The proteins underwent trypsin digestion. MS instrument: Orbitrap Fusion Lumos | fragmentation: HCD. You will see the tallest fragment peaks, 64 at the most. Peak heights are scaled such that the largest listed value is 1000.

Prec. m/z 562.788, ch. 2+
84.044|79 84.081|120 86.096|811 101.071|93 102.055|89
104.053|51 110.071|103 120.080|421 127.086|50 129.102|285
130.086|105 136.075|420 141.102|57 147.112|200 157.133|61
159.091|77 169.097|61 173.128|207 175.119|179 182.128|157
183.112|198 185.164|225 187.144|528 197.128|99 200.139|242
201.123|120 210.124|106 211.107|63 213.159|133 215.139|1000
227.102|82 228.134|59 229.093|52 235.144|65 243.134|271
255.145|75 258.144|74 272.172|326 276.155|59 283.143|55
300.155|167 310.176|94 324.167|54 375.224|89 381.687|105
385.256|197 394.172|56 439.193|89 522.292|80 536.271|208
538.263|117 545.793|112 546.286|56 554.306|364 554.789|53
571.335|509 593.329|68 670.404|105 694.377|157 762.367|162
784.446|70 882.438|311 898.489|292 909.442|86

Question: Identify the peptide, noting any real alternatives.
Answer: LEGMTAFVEK (0.99)

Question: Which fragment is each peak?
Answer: 84.044 (immonium E-18); 84.081 (immonium K-17); 86.096 (immonium L/I); 102.055 (immonium E); 104.053 (immonium M); 120.080 (immonium F); 129.102 (y1-18); 130.086 (y1-17); 147.112 (y1); 215.139 (a2); 243.134 (b2); 258.144 (y2-18); 276.155 (y2); 300.155 (b3); 375.224 (y3); 522.292 (y4); 593.329 (y5); 694.377 (y6); 882.438 (y8)